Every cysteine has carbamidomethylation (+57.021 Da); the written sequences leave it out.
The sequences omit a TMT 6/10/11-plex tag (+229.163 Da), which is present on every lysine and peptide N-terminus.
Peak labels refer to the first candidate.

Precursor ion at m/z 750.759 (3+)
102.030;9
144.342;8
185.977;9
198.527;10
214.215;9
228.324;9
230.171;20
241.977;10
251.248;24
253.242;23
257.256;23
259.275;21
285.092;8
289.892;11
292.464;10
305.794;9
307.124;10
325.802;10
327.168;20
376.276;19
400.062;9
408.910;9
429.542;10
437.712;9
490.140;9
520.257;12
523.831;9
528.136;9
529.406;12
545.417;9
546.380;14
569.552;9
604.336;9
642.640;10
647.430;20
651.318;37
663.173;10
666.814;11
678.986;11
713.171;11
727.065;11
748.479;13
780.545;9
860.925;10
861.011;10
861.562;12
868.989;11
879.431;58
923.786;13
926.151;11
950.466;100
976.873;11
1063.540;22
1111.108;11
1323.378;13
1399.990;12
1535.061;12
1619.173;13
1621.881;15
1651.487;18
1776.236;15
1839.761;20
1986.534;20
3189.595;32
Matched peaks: 230.171 cleaved tag | 327.168 internal-PTQ | 376.276 y1 | 546.380 y3 | 647.430 y4 | 651.318 b3 | 748.479 y5 | 861.562 y6 | 879.431 b5 | 950.466 b6
Possible peptides:
- EYEVEAIPTQITTGLK: firm
Chemical formula: C96[13C]8H170N20[15N]2O32
Monoisotopic mass: 2249.2561 Da
Backbone bonds with an ion: 8 of 15
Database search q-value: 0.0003
Source protein: Uncharacterized protein (MGAL_10B029061, A0A8B6CEW4)
Residues: 211-226

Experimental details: Sample from Mytilus galloprovincialis. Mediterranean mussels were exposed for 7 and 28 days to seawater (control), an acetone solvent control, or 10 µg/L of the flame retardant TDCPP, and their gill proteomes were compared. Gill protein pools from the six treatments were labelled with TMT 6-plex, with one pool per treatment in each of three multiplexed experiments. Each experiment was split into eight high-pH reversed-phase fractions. Experimental condition: run type: fraction series; material: gills; mixed conditions: control, solvent control (acetone) and TDCPP 10 µg/L at 7 and 28 days; extract: high pH reversed-phase peptide fraction; fraction: fraction 4. Protease: trypsin. Measured on LTQ Orbitrap Elite.